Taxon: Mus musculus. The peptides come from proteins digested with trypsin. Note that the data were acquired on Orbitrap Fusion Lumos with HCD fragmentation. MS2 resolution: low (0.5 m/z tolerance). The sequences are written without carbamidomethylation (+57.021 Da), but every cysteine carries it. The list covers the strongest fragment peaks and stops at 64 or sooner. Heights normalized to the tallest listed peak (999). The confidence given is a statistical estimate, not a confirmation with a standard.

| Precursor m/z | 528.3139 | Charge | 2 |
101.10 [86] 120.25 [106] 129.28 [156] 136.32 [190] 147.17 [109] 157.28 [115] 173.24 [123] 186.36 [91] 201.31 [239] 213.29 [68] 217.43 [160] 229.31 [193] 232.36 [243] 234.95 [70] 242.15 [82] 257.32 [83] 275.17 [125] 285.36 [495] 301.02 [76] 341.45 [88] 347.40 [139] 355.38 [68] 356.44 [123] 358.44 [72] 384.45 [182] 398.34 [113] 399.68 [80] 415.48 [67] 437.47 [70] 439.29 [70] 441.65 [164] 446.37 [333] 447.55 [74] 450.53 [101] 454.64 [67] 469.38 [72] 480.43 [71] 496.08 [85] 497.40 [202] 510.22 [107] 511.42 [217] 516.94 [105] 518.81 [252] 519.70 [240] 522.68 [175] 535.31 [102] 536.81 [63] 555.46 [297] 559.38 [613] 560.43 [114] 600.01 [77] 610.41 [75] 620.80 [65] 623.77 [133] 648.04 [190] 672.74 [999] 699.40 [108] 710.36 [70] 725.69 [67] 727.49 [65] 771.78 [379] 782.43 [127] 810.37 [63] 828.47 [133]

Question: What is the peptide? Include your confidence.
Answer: VGQVLLVDGR, 0.99

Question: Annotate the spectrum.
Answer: a2 (129.28), b2 (157.28), y2 (232.36), a3 (257.32), b3 (285.36), y3 (347.40), a4 (356.44), b4 (384.45), y4 (446.37), y4 isotope (447.55), y8^2 (450.53), b5-17 (480.43), b5 (497.40), y5 (559.38), y5 isotope (560.43), b6 (610.41), y6 (672.74), y7 (771.78)

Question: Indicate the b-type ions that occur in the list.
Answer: b2, b3, b4, b5 and b6.

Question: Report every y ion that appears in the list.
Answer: y2, y3, y4, y5, y6, y7 and y8.

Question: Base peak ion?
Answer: The ion y6 gives the peak at m/z 672.74; it corresponds to the last 6 residues (LLVDGR), charge 1+.